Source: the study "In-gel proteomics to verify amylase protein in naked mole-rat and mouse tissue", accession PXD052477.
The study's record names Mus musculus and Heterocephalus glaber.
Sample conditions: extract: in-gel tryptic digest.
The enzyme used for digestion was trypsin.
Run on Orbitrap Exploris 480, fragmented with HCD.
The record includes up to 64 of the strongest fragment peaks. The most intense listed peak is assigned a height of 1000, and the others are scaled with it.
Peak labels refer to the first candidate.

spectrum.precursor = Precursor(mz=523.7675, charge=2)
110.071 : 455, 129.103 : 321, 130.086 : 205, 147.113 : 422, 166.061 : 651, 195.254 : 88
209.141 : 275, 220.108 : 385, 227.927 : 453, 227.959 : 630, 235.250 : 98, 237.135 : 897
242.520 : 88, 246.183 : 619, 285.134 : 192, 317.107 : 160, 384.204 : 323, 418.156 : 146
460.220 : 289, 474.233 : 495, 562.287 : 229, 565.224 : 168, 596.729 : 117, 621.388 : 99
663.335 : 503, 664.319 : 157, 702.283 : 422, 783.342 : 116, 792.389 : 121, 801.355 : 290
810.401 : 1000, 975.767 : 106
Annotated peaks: 147.113 = y1 +K, 246.183 = y2 +V, 562.287 = y5 +SND, 663.335 = y6 +T, 810.401 = y7 +F, 474.233 = y8++ +H, 237.135 = b2 +VH, 384.204 = b3 +F, 801.355 = b7, 129.103 = y1-H2O, 130.086 = y1-NH3, 792.389 = y7-H2O, 783.342 = b7-H2O, 209.141 = a2, 285.134 = internal-HF, 317.107 = internal-SND, 418.156 = internal-TSND, 110.071 = Imm-H
First choice: VHFTSNDVK, confident, 99%
Modifications: none
Precursor mass error: +1.1 ppm
Matched intensity: 64%
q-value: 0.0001
Neutral mass: 1045.520 Da
Residues the ladder does not order: S5-D7